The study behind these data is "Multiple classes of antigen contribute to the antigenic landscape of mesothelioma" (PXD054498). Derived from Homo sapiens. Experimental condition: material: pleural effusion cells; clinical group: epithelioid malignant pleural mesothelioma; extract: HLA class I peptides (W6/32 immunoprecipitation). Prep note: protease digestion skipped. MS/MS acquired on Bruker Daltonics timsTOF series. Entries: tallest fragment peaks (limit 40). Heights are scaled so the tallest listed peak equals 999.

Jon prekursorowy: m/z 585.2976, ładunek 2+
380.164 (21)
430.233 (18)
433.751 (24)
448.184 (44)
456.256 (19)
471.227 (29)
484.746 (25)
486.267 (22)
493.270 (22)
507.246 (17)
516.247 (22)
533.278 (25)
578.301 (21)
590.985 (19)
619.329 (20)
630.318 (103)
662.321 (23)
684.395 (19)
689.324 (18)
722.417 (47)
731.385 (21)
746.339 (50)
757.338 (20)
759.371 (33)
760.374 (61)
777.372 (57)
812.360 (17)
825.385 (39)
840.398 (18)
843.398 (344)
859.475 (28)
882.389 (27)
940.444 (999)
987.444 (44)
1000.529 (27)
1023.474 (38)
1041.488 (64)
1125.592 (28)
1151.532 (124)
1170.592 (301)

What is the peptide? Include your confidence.
KTPPGLQHEY (0.99)

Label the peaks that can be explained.
430.233: b8(2+), 448.184: y3, 493.270: int(PPGLQ), 533.278: int(PGLQH), 662.321: int(PGLQHE), 689.324: y5, 722.417: b7, 746.339: y6, 825.385: y7-18, 843.398: y7, 859.475: b8, 940.444: y8, 1023.474: y9-18, 1041.488: y9

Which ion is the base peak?
It is y8 at m/z 940.444: the last 8 residues (PPGLQHEY), charge 1+.

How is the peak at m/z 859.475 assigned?
The m/z 859.475 peak is b8, meaning the first 8 residues (KTPPGLQH), charge 1+.